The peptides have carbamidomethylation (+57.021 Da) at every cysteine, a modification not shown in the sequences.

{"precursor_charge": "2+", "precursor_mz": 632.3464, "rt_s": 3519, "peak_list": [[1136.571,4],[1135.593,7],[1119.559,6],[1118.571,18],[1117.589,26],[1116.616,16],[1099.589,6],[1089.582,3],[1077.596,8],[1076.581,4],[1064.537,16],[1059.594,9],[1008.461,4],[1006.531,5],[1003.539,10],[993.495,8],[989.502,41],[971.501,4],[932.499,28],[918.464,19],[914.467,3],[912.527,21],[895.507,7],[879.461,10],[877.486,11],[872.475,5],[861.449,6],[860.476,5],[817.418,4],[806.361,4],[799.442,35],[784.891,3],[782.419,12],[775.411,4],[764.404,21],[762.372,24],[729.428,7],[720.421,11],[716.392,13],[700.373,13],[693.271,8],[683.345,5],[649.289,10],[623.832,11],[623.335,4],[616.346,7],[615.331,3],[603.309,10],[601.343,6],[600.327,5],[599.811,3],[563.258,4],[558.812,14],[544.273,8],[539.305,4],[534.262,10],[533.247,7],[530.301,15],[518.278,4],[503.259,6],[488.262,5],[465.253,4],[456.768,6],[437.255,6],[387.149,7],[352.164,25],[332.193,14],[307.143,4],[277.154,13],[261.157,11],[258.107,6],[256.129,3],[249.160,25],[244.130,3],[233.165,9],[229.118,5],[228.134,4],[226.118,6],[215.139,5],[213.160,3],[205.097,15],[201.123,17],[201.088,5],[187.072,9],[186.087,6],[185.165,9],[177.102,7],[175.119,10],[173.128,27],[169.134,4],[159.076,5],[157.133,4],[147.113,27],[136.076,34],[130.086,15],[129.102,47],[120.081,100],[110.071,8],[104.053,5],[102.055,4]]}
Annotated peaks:
y(1)+ +K	147.113
y(2)+ +N	261.157
y(3)+ +A	332.193
y(5)+ +PD	544.273
y(6)+ +R	700.373
y(7)+ +V	799.442
y(8)+ +I	912.527
y(8)++	456.768
y(9)+ +F	1059.594
y(9)++	530.301
y(10)+ +G	1116.616
y(10)++	558.812
b(2)+ +FG	205.097
b(3)+ +F	352.164
b(4)+ +I	465.253
b(6)+ +VR	720.421
b(8)+ +PD	932.499
b(9)+ +A	1003.539
b(10)+ +N	1117.589
y(1)-H2O+	129.102
y(1)-NH3+	130.086
y(2)-NH3+	244.130
y(6)-NH3+	683.345
y(7)-NH3+	782.419
y(8)-NH3+	895.507
a(2)+	177.102
a(4)+	437.255
a(10)+	1089.582
p-H2O++	623.335
p-NH3++	623.832
internal IV-CO	185.165
internal AN	186.087
internal IV	213.160
immonium F	120.081
Proposed peptide: FGFIVRPDANK (confidence 99%)
Modified residues: none | Precursor error: +0.9 ppm | Explained intensity: 48% | Bonds covered: 9 of 10 | Stretches of unproven order: P7-D8
Further peaks fit a co-eluting peptide: DAAEIYIQQGR, 2+, precursor 632.32. Ions: y(1)+ 175.119, b(2)+ 187.072, b(3)+ 258.107, b(4)+ 387.149, y(5)+ 601.343, y(6)+ 764.404, y(7)+ 877.486, y(8)+ 1006.531

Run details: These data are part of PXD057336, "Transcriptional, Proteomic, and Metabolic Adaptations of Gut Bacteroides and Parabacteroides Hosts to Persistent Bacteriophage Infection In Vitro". Protease: trypsin. Data were collected with HCD fragmentation on Orbitrap Exploris 480.